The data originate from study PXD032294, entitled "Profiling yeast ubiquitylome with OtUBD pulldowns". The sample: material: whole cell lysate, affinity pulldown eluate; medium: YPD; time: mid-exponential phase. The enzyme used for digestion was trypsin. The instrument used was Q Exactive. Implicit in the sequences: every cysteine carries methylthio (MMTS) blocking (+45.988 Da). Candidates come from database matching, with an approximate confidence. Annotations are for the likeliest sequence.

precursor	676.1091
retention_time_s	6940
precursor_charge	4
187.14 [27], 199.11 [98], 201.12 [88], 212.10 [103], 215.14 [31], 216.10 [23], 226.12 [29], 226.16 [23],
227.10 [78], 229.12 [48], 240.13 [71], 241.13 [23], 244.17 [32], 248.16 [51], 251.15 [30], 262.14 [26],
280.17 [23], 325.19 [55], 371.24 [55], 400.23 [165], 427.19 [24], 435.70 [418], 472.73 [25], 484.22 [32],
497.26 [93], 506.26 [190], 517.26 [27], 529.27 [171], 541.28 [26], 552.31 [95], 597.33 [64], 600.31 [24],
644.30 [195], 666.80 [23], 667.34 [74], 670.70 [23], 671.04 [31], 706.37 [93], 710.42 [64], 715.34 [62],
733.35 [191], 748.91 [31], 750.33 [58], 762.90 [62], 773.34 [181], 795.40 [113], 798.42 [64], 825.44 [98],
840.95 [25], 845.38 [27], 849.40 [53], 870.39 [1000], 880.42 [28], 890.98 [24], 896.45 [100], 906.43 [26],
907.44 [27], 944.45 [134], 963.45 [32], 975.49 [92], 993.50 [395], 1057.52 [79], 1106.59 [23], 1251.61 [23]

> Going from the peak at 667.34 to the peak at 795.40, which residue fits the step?
Difference 128.06, in line with glutamine (Q) (residue mass 128.06).

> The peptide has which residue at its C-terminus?
That is arginine (R).

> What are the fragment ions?
552.31: y4
667.34: y5 +D
795.40: y6 +Q
896.45: y7 +T
993.50: y8 +P
497.26: y8^2
1106.59: y9 +L
371.24: b3 +TRL
597.33: b5 +PE
710.42: b6 +I
825.44: b7 +D
706.37: b13^2
762.90: b14^2 +I
798.42: b15^2 +A
975.49: y8-H2O
241.13: b2-NH3

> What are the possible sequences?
{"TRLPEIDKEGQSGIALPTQDYTLR": "99%"}

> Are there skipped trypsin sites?
Missed sites: 2, after R2 and K8.

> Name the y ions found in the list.
y4, y5, y6, y7, y8 and y9.

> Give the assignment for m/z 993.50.
The m/z 993.50 peak is y8, meaning the last 8 residues (PTQDYTLR), charge 1+.